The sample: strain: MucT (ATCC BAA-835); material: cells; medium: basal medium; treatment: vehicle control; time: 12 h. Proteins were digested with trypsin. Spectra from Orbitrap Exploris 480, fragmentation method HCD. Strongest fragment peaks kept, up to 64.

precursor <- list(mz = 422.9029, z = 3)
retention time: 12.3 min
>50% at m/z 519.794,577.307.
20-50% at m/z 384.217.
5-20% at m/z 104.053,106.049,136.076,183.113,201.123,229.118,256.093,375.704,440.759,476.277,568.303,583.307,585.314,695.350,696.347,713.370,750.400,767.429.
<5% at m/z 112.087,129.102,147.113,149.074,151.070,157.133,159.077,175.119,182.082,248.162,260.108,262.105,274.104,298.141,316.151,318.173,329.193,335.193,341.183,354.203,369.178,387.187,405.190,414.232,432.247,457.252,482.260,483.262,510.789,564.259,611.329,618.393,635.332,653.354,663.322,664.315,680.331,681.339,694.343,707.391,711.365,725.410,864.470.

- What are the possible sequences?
  LDSAIPGRQPGR
How sure: 99%
Other contenders: n/a

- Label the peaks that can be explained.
  112.087	imm(R-17)
159.077	SA internal
175.119	y_1
201.123	a_2
229.118	b_2
256.093	DSA-18 internal
274.104	DSA internal
298.141	b_3-18
316.151	b_3
329.193	y_3
369.178	b_4-18
375.704	y_7-17^2
384.217	y_7^2
387.187	b_4
432.247	y_8-17^2
440.759	y_8^2
457.252	y_4
476.277	y_9^2
482.260	b_5-18
510.789	y_10-18^2
519.794	y_10^2
568.303	y_11-18^2
577.307	y_11^2
653.354	y_6-17
750.400	y_7-17
767.429	y_7